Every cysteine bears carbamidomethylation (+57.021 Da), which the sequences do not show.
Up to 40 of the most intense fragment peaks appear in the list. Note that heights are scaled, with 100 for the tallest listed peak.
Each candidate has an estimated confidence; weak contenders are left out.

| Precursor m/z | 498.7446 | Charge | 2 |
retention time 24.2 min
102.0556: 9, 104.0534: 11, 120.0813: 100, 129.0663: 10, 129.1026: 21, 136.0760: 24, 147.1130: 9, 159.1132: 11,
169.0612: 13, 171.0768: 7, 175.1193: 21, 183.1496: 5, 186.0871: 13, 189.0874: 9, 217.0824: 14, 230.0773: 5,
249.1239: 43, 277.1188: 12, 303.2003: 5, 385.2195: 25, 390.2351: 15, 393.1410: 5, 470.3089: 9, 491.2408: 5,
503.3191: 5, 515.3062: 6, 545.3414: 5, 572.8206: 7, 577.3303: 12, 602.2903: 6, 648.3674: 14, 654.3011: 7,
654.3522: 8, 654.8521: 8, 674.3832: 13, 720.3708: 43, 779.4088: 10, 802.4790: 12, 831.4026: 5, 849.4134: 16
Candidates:
1) FEGCISGVK, probability 0.99
Modified residues: only the fixed ones | Matched intensity: 49% | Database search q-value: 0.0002 | Protein: EGF and laminin G domain-containing protein-like (LOC116295432, A0A6P8HRT5) | Precursor neutral mass: 995.475 Da | Residues whose order the peaks leave open: G3-C4, G7-V8
Explained peaks: 102.0556 (immonium E); 120.0813 (immonium F); 129.1026 (y1-H2O); 147.1130 (y1); 249.1239 (a2); 277.1188 (b2); 303.2003 (y3); 390.2351 (y4); 503.3191 (y5); 720.3708 (y7); 831.4026 (y8-H2O); 849.4134 (y8)

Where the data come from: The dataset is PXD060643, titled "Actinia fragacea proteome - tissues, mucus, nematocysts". This one is from Actinia fragacea. The sample: extract: SDT buffer protein extract, trypsin digest. Peptides were produced with trypsin as the protease. The instrument in this experiment was Q Exactive HF; ions were fragmented by HCD.